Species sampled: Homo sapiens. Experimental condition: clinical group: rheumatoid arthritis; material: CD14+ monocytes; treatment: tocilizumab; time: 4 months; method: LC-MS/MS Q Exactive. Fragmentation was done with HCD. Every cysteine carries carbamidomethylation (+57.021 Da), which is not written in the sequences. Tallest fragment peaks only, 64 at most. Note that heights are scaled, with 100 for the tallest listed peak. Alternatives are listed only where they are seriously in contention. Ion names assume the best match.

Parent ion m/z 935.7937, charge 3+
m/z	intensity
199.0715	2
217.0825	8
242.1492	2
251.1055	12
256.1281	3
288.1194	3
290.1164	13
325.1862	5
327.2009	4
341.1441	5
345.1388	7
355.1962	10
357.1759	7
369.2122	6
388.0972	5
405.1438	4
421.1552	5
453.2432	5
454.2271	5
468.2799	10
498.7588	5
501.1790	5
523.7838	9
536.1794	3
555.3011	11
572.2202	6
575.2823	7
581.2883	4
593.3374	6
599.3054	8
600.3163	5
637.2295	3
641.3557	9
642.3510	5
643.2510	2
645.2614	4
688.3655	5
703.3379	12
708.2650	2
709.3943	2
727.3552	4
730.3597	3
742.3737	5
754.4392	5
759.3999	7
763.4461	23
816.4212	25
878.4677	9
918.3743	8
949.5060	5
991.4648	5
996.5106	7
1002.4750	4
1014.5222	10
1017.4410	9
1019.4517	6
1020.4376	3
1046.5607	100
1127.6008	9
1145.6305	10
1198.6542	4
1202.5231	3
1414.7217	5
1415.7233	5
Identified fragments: 341.1441 (internal-PADG), 345.1388 (internal-QSE), 357.1759 (b3), 454.2271 (internal-PADGI), 523.7838 (y10^2+), 593.3374 (y5), 645.2614 (b6), 763.4461 (y7), 878.4677 (y8), 918.3743 (b8), 949.5060 (y9), 1017.4410 (b9), 1046.5607 (y10), 1127.6008 (y11-H2O), 1145.6305 (y11), 1202.5231 (b11)
Leading candidate: LDQAGCCIVGQSEQLVPADGILYAAR picked at isotope +1 (very likely)
Elemental formula: C119H194N34O40S2
Monoisotopic mass: 2803.3633 Da
Intensity explained: 43%
From protein: Thymidine phosphorylase (TYMP, P19971)
Taxon: Homo sapiens
Precursor neutral mass: 2804.359 Da (M+1 peak)
Order taken from the database: L1-Q3, A4-C6, C7-I8, G10-Q11, S12-L15, G20-I21, L22-R26